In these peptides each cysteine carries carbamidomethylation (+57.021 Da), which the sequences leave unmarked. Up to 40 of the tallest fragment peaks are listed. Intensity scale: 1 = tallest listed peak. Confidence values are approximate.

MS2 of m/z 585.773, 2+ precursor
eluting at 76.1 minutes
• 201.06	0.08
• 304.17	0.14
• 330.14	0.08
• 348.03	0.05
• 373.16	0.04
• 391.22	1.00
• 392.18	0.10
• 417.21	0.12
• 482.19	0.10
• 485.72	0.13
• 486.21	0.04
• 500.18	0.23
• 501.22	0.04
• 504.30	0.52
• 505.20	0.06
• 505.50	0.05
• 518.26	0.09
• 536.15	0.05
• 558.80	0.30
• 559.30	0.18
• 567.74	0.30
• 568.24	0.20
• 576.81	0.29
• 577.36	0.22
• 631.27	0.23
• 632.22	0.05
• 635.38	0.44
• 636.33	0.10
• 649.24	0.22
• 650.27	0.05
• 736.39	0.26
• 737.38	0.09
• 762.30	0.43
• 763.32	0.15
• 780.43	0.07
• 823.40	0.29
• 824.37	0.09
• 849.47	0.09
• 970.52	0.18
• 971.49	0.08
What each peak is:
| m/z | ion |
|---|---|
| 201.06 | b2 |
| 304.17 | y2 |
| 330.14 | b3-18 |
| 348.03 | b3 |
| 373.16 | y3-18 |
| 391.22 | y3 |
| 392.18 | y3 M+1 |
| 417.21 | b4-18 |
| 485.72 | y8^2+ |
| 504.30 | y4 |
| 505.20 | y4 M+1 |
| 518.26 | b5-18 |
| 536.15 | b5 |
| 576.81 | precursor-18^2+ |
| 635.38 | y5 |
| 636.33 | y5 M+1 |
| 649.24 | b6-18 |
| 736.39 | y6 |
| 737.38 | y6 M+1 |
| 762.30 | b7-18 |
| 763.32 | b7-18 M+1 |
| 780.43 | b7 |
| 823.40 | y7 |
| 824.37 | y7 M+1 |
| 849.47 | b8-18 |
| 970.52 | y8 |
| 971.49 | y8 M+1 |
Candidate: EAFSTMLSER (confidence 99%)
Formula: C49H79N13O18S; Monoisotopic mass: 1169.5387 Da; Matched intensity: 72%; Species: Prymnesium parvum; Order taken from the database: E1-A2, E9-R10

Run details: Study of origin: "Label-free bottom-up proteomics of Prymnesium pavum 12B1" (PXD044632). The analysed material came from Prymnesium parvum. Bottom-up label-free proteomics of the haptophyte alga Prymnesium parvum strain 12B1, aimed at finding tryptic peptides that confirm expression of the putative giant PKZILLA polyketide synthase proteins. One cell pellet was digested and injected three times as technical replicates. Experimental condition: strain: 12B1; material: lyophilized cell pellet; extract: tryptic peptides (urea/SDS lysate). Proteolysis was carried out with trypsin. The fragmentation method was CID, and the measurements were made on Orbitrap Fusion. Fragment masses are of low resolution, good to about 0.5 m/z.